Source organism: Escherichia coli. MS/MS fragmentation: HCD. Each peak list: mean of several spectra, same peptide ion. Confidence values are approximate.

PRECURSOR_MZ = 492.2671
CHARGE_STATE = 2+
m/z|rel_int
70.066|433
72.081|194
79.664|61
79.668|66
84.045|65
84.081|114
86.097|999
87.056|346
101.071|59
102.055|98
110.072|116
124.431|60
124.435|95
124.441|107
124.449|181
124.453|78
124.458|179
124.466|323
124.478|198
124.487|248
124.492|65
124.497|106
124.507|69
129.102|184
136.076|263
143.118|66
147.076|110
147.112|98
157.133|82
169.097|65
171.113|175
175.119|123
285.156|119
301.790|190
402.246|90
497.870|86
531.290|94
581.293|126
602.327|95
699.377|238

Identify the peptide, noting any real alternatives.
LGNPAEINR, secure, 99%

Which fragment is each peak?
y1+ at 175.12, y3+ at 402.25, y4+ at 531.29, y5+ at 602.33, y6+ at 699.38, b2+ at 171.11, b3+ at 285.16, a2+ at 143.12, imm P at 70.07, imm E-H2O at 84.05, imm L/I at 86.10, imm N at 87.06, imm E at 102.06

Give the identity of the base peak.
For m/z 86.097, the assignment is imm L/I: the immonium ion of leucine or isoleucine.